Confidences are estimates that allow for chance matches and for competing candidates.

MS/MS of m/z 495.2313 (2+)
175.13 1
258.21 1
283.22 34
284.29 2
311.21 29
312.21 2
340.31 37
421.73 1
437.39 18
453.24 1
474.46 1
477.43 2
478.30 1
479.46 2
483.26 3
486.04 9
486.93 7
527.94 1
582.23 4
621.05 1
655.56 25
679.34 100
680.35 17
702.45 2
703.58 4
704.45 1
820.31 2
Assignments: y1 175.13 | a2 283.22 | b2 311.21 | y5^2+ 340.31 | y3 453.24 | precursor-18^2+ 486.04 | y4 582.23 | y5 679.34 | y5 isotope 680.35
Best match: FYPEFMR
Certainty: very high
Molecular formula: C48H64N10O11S
Intensity explained: 75%
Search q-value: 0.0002
Residues the ladder does not order: F1-Y2, F5-M6

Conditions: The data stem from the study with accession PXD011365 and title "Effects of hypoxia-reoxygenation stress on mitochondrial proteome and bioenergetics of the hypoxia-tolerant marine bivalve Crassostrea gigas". Organism of origin: Magallana gigas. Experimental condition: material: gill mitochondria; extract: phosphoprotein-enriched mitochondrial proteins. The proteins had been digested by trypsin. The fragment scans are low resolution (about ±0.5 m/z).